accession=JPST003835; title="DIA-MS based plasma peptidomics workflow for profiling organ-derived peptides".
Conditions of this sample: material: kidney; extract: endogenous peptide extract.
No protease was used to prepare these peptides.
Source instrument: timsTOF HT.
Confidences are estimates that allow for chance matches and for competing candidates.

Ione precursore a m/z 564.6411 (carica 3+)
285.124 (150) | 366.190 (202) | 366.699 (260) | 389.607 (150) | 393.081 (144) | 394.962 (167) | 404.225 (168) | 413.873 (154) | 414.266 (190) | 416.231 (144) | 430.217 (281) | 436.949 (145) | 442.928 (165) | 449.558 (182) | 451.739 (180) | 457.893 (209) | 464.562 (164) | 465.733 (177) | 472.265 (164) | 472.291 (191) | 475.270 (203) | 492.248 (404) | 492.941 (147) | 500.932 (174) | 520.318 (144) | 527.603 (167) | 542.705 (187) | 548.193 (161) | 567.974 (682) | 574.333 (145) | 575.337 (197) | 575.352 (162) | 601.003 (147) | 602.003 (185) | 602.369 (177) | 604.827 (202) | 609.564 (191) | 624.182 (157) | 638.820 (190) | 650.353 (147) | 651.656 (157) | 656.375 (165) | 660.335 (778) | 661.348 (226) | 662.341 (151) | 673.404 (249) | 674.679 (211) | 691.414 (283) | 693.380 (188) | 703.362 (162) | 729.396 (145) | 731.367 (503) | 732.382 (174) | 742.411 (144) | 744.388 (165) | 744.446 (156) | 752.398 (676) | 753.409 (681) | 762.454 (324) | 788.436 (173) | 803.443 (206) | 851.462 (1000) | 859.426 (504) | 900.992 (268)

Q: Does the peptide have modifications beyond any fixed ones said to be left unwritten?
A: Negative.

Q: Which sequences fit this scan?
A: KDFTPAAQAAFQKVVA - almost certain, 99%

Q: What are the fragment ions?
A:
- 366.190: b7++
- 430.217: b8++
- 465.733: b9++
- 475.270: int(AFQK)
- 492.248: b4
- 638.820: b12++
- 660.335: b6
- 691.414: y6
- 731.367: b7
- 752.398: b14++
- 762.454: y7
- 859.426: b8

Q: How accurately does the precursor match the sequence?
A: Error in ppm: -1.6 (calculated m/z 564.6420).

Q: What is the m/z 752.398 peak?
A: Identity of m/z 752.398: b14++ - the first 14 residues (KDFTPAAQAAFQKV), charge 2+.